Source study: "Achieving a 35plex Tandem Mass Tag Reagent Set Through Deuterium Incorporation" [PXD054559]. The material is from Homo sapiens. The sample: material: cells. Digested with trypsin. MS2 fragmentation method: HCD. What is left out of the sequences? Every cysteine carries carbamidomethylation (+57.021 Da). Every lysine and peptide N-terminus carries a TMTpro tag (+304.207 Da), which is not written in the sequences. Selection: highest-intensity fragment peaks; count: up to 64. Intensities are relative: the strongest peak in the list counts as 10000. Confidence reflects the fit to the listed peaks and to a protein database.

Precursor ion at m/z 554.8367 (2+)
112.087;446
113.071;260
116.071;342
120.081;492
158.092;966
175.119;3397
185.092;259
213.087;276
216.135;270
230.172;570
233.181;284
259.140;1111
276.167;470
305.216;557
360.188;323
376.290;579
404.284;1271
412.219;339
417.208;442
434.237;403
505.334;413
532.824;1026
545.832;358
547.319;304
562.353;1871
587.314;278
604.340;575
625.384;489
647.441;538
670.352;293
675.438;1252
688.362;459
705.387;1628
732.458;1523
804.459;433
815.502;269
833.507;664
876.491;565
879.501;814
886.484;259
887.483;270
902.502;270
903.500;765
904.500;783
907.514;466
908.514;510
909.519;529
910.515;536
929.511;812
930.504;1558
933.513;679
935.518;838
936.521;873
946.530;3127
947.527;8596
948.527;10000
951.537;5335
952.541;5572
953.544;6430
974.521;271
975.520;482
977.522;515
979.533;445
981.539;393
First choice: VTGLGTTR (0.99)
Error: +1.4 ppm
Explained intensity: 26%
Cleavages seen: 7 of 7
Taxon: Homo sapiens
Order not fixed by the main ion series: none
Assignments:
112.087;446 (Imm-R-17)
113.071;260 (none)
116.071;342 (none)
120.081;492 (none)
158.092;966 (y(1)-17)
175.119;3397 (y(1))
185.092;259 (none)
213.087;276 (none)
216.135;270 (none)
230.172;570 (none)
233.181;284 (none)
259.140;1111 (y(2)-17)
276.167;470 (y(2))
305.216;557 (cleaved tag)
360.188;323 (y(3)-17)
376.290;579 (a(1))
404.284;1271 (b(1))
412.219;339 (none)
417.208;442 (y(4)-17)
434.237;403 (y(4))
505.334;413 (b(2))
532.824;1026 (none)
545.832;358 (precursor-18^2)
547.319;304 (y(5))
562.353;1871 (b(3))
587.314;278 (y(6)-17)
604.340;575 (y(6))
625.384;489 (none)
647.441;538 (a(4))
670.352;293 (none)
675.438;1252 (b(4))
688.362;459 (y(7)-17)
705.387;1628 (y(7))
732.458;1523 (b(5))
804.459;433 (none)
815.502;269 (b(6)-18)
833.507;664 (b(6))
876.491;565 (none)
879.501;814 (none)
886.484;259 (none)
887.483;270 (none)
902.502;270 (none)
903.500;765 (none)
904.500;783 (none)
907.514;466 (none)
908.514;510 (none)
909.519;529 (none)
910.515;536 (none)
929.511;812 (none)
930.504;1558 (none)
933.513;679 (none)
935.518;838 (none)
936.521;873 (none)
946.530;3127 (none)
947.527;8596 (none)
948.527;10000 (none)
951.537;5335 (none)
952.541;5572 (none)
953.544;6430 (none)
974.521;271 (none)
975.520;482 (none)
977.522;515 (none)
979.533;445 (none)
981.539;393 (none)